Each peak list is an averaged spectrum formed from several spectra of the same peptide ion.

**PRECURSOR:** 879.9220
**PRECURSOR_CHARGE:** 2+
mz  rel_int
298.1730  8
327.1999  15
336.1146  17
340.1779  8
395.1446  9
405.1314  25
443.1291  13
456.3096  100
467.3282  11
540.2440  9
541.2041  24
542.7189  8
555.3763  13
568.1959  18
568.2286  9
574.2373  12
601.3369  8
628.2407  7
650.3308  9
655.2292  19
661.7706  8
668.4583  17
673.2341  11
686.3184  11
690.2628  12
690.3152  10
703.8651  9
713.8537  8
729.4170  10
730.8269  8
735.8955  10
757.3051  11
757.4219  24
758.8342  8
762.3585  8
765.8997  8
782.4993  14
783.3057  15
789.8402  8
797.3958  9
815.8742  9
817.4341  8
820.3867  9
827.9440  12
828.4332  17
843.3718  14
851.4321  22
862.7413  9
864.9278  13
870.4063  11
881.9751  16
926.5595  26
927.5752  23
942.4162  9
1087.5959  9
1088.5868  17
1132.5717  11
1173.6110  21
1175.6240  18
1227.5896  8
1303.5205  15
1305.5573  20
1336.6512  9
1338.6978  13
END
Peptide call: N(+0.98)GYSYSC(+57.02)GSNLVPIVK
Assignment confidence: almost certain, 99%
Other possibilities: none
Modifications: deamidation on N1 and carbamidomethylation on C7
Formula: C77H119N19O26S
Calculated mass: 1757.8294 Da
Share of listed intensity explained: 30%
Order taken from the database: N1-Y3, S4-Y5, C7-S9, P13-K16
Assignments: 327.1999 internal-NLV, 336.1146 b3, 405.1314 b4-18, 456.3096 y4, 555.3763 y5, 568.1959 b5-18, 655.2292 b6-18, 668.4583 y6, 673.2341 b6, 782.4993 y7, 1173.6110 y11

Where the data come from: Taxonomy: Zea mays. Which fragmentation method? CID.